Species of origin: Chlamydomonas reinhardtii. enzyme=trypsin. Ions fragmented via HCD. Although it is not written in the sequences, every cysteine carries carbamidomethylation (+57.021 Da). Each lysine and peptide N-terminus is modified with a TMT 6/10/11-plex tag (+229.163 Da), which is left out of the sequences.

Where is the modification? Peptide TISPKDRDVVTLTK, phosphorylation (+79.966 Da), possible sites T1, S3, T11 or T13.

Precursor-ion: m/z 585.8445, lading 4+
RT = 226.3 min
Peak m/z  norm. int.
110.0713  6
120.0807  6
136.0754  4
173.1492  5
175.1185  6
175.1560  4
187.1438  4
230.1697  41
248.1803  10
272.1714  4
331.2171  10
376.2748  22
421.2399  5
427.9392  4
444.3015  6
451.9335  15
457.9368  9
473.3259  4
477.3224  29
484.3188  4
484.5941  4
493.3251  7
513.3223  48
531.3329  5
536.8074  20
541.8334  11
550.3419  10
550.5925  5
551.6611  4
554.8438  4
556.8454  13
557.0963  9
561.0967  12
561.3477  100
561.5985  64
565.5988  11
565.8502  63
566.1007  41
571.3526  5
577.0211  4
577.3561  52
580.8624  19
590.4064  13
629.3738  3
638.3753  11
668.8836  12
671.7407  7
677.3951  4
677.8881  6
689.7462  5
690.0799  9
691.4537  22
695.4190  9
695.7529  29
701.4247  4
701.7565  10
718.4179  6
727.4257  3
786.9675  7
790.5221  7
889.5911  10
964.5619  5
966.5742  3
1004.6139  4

The fragment evidence, b1 at 331.2171 and b2 at 444.3015, agrees with S3 but not with T1. The ion evidence from y11+++ at 577.3561, y8++ at 580.8624 and y4 at 691.4537 matches a modified S3 and not a modification on T11. On the basis of y2 at 477.3224, y11+++ at 577.3561 and y4 at 691.4537, the site that fits is S3, not T13. Modification site S3, peptide TIS(ph)PKDRDVVTLTK.

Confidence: confident
Matched peaks:
cleaved tag: 230.1697
b1: 331.2171
y1: 376.2748
b2: 444.3015
y2: 477.3224
b5-H3PO4++: 484.3188
b8+++: 484.5941
b3-H3PO4: 513.3223
b6-H3PO4++: 541.8334
prec-H3PO4++++: 561.3477
prec-H3PO4++++ isotope: 561.5985
y11+++: 577.3561
y8++: 580.8624
y3: 590.4064
y9-H2O++: 629.3738
y9++: 638.3753
b8-H3PO4++: 677.3951
y4: 691.4537
y5: 790.5221
y6: 889.5911
y7: 1004.6139